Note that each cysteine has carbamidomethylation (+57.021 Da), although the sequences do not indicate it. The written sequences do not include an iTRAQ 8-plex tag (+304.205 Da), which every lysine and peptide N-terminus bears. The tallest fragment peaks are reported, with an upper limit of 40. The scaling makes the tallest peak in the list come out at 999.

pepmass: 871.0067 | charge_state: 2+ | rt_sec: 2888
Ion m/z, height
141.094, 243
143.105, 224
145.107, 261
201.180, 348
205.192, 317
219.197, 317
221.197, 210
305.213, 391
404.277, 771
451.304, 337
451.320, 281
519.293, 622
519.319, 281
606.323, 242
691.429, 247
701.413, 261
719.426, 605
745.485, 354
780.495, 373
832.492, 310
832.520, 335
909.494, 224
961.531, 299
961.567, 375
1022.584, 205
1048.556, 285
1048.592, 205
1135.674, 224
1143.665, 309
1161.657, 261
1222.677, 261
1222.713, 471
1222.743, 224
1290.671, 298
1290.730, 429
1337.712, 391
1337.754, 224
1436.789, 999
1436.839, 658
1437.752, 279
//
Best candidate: VDSLLESLEK [99%]
PTMs: only the fixed ones
Formula: C63[13C]14H133N17[15N]2O25
Calculated monoisotopic mass: 1740.0130 Da
Precursor mass error: -8.1 ppm
Explained intensity: 40%
Bonds covered: 9 of 9
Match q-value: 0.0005
From protein: RRM domain-containing protein (HNRNPC, A0ABI7XH28)
Location: 208-217
Neutral mass: 1739.999 Da
Order not fixed by the main ion series: none
Annotation: y(1) (451.320), y(6) (1022.584), y(7) (1135.674), y(8) (1222.713), y(9) (1337.754), b(1) (404.277), b(4) (719.426), b(5) (832.520), b(6) (961.567), b(7) (1048.592), b(8) (1161.657), b(9) (1290.730), b(4)-H2O (701.413), b(8)-H2O (1143.665), a(4) (691.429), tag ion (305.213)

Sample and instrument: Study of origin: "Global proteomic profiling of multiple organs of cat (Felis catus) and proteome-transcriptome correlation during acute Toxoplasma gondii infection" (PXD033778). The sample is from Felis catus. Experimental condition: time: 7 days post-infection. The digest was prepared with trypsin. Run on TripleTOF 5600.